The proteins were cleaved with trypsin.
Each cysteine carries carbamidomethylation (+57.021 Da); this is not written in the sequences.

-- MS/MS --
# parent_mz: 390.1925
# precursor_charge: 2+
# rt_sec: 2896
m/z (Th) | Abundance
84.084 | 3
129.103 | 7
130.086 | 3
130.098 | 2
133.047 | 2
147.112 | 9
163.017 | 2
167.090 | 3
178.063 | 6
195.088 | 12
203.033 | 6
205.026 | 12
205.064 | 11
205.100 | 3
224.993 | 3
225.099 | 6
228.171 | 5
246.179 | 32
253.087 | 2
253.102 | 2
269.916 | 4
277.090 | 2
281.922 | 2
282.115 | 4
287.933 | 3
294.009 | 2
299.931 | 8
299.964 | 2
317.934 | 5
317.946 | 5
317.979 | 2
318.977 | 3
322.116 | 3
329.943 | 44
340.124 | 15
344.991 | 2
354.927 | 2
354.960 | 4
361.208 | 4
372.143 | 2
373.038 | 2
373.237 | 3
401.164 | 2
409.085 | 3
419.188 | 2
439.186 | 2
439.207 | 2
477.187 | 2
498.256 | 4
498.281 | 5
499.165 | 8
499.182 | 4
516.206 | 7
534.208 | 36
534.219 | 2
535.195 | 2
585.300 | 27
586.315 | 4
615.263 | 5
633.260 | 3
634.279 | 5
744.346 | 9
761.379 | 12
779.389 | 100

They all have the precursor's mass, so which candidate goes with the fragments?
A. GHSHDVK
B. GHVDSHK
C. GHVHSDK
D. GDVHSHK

Option A, GHSHDVK.

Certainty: 0.95
Assignments: y1-H2O = 129.103, y1-NH3 = 130.086, y1 = 147.112, a2 = 167.090, b2 = 195.088, y2-H2O = 228.171, y2 = 246.179, b3 = 282.115, internal SHD-H2O = 322.116, internal SHD = 340.124, y3 = 361.208, b4-H2O = 401.164, internal HSHD = 477.187, b5 = 534.208, y5 = 585.300, b6-H2O = 615.263